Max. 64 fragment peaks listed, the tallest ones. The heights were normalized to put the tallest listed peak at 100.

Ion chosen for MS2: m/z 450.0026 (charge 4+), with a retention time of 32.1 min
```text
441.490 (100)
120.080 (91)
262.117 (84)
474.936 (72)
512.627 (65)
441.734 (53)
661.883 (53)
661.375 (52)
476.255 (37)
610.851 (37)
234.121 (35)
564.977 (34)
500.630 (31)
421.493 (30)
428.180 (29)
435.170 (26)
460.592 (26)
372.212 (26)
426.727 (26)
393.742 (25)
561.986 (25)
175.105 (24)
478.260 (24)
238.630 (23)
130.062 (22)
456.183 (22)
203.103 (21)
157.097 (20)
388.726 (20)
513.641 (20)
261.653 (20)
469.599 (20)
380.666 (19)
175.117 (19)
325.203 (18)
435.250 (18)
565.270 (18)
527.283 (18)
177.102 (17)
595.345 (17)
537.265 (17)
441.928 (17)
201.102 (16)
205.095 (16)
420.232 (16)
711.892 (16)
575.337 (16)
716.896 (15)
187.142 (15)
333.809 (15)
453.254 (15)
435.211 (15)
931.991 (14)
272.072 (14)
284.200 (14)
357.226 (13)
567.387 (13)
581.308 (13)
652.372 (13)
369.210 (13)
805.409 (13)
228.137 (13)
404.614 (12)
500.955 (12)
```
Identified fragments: 175.117 is y1 | 238.630 is y4++ | 575.337 is y10++ | 610.851 is y11++ | 711.892 is y13++ | 474.936 is y13+++ | 512.627 is y14+++ | 421.493 is y15++++ | 262.117 is b2 | 476.255 is b4 | 661.375 is b12++ | 652.372 is b12-H2O++ | 234.121 is a2 | 120.080 is Imm-F
Proposed sequence: NFLTTAIRPHGIFGPR (0.90)
Mods: none | Calculated monoisotopic mass: 1795.9846 Da | Mass error: -1.8 ppm | Share of listed intensity explained: 35% | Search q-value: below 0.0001 | Species: Homo sapiens | Neutral mass: 1795.981 Da | Order not shown by the fragments: I7-I12, F13-P15

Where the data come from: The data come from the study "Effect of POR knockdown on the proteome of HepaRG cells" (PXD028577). The sample comes from Homo sapiens. The sample was digested using trypsin. Run on 6550 iFunnel Q-TOF LC/MS.